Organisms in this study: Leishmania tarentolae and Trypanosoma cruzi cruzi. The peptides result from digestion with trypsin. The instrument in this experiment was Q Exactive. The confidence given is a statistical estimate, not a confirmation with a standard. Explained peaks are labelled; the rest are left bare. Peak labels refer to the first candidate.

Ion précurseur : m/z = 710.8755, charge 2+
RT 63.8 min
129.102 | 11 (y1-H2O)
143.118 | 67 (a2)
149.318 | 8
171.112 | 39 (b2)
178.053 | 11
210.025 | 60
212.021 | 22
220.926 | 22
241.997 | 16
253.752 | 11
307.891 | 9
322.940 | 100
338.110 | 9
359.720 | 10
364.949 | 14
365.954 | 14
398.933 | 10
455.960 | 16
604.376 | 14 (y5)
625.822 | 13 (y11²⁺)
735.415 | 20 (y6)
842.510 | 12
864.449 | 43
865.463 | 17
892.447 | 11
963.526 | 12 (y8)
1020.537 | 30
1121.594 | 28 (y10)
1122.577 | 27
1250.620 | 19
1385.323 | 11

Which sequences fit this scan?
AVETGVEMSTLRK
Estimated confidence: confident

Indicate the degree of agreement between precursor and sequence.
m/z calculated: 710.8769. Resulting error: -1.9 ppm.

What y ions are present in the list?
y5, y6, y8, y10 and y11.

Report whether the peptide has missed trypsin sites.
1, C-terminal to R12.